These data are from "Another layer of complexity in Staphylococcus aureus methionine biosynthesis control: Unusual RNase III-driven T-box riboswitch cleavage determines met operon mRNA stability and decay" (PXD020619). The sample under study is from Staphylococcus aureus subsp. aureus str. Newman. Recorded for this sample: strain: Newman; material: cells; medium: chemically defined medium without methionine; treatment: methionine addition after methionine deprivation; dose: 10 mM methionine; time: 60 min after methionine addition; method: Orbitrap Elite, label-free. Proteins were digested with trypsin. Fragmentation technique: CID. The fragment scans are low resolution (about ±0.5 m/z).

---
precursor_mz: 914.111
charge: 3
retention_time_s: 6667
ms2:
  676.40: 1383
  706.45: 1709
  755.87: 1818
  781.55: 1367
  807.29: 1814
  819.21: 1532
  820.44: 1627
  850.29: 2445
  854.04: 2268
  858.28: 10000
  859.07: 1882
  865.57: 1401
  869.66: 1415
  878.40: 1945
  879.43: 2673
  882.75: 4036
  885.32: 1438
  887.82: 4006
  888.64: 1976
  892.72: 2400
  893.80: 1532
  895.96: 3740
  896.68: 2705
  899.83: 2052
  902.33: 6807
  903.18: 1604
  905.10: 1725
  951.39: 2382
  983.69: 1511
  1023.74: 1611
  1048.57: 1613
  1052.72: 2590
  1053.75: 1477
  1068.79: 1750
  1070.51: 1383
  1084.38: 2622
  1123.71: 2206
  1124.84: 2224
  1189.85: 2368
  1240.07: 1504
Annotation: {"781.55": "y6", "882.75": "y7 +T", "1084.38": "y9 +TT", "865.57": "y15(2+)", "706.45": "b7", "807.29": "b8 +T", "1189.85": "b22(2+)", "1240.07": "b23(2+) +T"}
What it could be:
  SKGGNYVTFGEFGLQATTTSW(+31.99)ITSR, probability 35%
Observed mass: 2739.311 Da